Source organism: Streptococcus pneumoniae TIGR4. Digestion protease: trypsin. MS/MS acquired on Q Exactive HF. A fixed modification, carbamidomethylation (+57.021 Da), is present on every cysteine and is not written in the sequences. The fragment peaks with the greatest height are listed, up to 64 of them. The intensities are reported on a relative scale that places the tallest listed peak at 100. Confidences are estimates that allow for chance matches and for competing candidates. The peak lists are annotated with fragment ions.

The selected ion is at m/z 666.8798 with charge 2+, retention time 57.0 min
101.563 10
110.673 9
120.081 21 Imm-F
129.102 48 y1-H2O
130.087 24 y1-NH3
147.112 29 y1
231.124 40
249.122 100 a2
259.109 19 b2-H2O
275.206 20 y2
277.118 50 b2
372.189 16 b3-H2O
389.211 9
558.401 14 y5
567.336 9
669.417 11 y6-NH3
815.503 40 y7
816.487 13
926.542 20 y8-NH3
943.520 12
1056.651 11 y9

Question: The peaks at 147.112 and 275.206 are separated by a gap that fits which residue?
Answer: Measured gap 128.094 versus residue mass 128.095: a match to lysine (K).

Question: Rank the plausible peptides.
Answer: EFLQEQGLLKK
Match probability: 99%

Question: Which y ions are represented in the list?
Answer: y1, y2, y5, y7 and y9.

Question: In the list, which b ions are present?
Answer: b2.

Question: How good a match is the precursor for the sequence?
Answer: The theoretical value, m/z 666.8797, yields a relative error of +0.1 ppm.

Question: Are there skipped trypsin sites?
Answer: Cleavage did not occur after K10; the total is 1.